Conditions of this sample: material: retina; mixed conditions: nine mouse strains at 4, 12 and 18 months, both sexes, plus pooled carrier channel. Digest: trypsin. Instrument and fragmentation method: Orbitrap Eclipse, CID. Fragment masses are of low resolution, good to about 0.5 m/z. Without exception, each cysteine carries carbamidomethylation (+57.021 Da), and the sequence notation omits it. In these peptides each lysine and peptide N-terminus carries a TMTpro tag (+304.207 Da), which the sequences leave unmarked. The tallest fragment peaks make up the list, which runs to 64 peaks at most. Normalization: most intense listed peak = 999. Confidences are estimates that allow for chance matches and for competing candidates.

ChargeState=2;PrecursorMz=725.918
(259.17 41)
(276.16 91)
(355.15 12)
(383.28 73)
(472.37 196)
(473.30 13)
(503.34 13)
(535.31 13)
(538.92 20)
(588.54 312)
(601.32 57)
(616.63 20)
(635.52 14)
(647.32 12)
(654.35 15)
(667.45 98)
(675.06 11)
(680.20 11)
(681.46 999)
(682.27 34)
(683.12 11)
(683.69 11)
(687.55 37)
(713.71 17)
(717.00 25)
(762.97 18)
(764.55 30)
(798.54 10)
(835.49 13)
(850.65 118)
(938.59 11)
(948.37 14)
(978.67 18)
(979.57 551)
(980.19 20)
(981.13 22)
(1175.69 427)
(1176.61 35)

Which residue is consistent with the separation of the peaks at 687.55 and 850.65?
The interval measures 163.10 and matches tyrosine (Y), residue mass 163.06.

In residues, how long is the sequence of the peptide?
Peptide length = 10 residues.

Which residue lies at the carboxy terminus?
A = alanine.

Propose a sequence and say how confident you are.
VVLAYEPVWA (near certain)

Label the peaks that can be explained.
259.17	y2-NH3
276.16	y2
472.37	y4
473.30	y4 M+1
588.54	a3
601.32	y5
687.55	b4
717.00	prec-H2O^2
764.55	y6
850.65	b5
979.57	b6
1175.69	b8
1176.61	b8 M+1